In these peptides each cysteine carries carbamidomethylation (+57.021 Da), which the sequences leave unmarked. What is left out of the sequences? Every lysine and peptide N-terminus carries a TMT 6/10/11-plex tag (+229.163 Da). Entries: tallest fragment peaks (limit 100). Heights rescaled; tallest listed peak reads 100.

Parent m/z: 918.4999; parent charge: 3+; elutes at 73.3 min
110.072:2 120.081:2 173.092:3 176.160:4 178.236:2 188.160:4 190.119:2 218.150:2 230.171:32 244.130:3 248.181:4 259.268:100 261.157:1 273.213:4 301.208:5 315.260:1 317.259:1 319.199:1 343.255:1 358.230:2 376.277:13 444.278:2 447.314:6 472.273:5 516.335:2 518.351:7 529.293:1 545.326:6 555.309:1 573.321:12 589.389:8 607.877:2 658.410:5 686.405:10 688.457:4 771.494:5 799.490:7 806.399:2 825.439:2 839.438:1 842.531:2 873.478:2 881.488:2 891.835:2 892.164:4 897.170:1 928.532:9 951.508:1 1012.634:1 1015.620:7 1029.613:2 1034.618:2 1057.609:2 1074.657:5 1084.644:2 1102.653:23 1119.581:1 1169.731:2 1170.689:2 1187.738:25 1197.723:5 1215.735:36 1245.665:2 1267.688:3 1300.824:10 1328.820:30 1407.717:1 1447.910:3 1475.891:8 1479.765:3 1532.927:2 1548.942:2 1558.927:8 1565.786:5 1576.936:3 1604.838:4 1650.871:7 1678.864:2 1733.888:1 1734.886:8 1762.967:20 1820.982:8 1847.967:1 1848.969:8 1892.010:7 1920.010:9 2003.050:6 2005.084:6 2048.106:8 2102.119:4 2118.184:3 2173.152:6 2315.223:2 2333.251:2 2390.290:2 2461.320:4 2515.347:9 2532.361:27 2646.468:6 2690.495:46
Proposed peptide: AGNTIIEPTSGNTGIGLAM[Oxidation]VAAAK and a sodium ion in place of a proton (+21.982 Da), position not fixed by the fragments - 0.40
Observed mass: 2752.478 Da
Labelled peaks: y1 +K 376.277, y2 +A 447.314, y3 +A 518.351, y4 +A 589.389, y5 +V 688.457, b1 +A 301.208, b2 +G 358.230, b3 +N 472.273, b4 +T 573.321, b5 +I 686.405, b6 +I 799.490, b16 1734.886, b17 +L 1847.967, y7-CH4SO 842.531, y9-CH4SO 1012.634, b4-H2O 555.309, a1 273.213, a3 444.278, a4 545.326, a5 658.410, a6 771.494, prec-CH4SO³⁺ 897.170, whole tag 230.171

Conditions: Taxon: Bacillus subtilis PY79. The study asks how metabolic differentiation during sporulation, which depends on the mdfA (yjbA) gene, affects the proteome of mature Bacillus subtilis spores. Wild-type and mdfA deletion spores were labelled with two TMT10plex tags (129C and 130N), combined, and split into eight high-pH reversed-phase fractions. The sample: strain: PY79; material: mature spores; extract: high pH reversed-phase peptide fraction; fraction: 5. Digestion was done with trypsin. Which instrument? Orbitrap Fusion.